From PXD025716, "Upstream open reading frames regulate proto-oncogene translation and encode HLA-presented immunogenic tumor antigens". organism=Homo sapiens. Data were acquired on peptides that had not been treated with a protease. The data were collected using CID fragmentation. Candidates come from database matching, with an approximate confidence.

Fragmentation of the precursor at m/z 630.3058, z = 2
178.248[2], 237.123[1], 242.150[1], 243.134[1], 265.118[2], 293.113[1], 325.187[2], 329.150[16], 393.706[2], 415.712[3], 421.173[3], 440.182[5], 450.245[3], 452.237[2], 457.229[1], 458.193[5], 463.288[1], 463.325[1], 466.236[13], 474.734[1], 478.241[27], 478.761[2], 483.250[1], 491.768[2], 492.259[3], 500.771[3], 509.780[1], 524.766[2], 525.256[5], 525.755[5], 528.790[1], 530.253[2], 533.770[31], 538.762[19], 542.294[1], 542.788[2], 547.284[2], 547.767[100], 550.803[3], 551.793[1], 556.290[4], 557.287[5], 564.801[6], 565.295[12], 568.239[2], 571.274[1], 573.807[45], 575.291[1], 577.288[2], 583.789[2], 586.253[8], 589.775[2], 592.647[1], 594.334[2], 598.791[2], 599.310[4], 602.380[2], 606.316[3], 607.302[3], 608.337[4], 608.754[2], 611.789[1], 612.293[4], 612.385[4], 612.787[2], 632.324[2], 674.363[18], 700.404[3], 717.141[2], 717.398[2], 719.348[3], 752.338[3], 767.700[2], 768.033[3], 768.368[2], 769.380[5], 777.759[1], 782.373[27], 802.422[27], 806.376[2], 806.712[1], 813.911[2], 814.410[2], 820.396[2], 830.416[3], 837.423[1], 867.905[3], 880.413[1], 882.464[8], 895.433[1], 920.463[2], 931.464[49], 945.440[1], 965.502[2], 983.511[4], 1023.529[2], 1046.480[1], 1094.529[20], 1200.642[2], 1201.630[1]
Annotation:
329.150 → y2
458.193 → y3
586.253 → y4
782.373 → y6
945.440 → y7
1046.480 → y8
478.241 → b4
575.291 → b5
674.363 → b6
802.422 → b7
931.464 → b8
466.236 → b8(2+)
1094.529 → b9
547.767 → b9(2+)
440.182 → y3-H2O
568.239 → y4-H2O
557.287 → b5-H2O
457.229 → b8-H2O(2+)
538.762 → b9-H2O(2+)
450.245 → a4
237.123 → int. TY-CO
265.118 → int. TY
293.113 → int. EY
325.187 → int. PVQ
421.173 → int. QEY
Likeliest peptide: GRTYPVQEYF
Conf.: 99%
Mods: none | Monoisotopic mass: 1258.5982 Da | Explained intensity: 59% | Cleavages seen: 8 of 9 | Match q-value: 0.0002